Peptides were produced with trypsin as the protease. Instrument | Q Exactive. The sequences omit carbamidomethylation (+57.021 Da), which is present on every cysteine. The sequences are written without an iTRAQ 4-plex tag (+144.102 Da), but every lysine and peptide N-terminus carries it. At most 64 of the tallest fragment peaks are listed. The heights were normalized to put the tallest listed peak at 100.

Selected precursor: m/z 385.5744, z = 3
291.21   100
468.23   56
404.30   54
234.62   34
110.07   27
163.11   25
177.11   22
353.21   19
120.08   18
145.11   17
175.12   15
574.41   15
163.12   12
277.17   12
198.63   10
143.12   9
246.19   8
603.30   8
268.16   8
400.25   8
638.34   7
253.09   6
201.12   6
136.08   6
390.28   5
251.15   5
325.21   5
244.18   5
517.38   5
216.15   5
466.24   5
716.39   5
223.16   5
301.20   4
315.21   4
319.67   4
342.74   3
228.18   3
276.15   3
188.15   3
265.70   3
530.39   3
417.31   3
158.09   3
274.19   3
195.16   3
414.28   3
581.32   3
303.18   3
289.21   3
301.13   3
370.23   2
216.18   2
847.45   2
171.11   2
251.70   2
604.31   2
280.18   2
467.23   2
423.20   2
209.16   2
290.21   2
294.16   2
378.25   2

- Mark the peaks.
  m/z 291.21: y1
m/z 404.30: y2
m/z 517.38: y3
m/z 574.41: y4
m/z 216.15: b1
m/z 353.21: b2
m/z 177.11: b2++
m/z 468.23: b3
m/z 234.62: b3++
m/z 581.32: b4
m/z 638.34: b5
m/z 319.67: b5++
m/z 274.19: y1-NH3
m/z 188.15: a1
m/z 325.21: a2
m/z 143.12: internal IG-CO
m/z 171.11: internal IG
m/z 253.09: internal HD
m/z 423.20: internal HDIG
m/z 110.07: immonium H
m/z 145.11: intact tag

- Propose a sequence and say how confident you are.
  AHDIGLLK
Confidence in the match: firm

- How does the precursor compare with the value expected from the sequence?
  -4.2 ppm, based on a calculated m/z of 385.5760.

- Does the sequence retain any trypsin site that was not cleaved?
  Missed cleavages: none.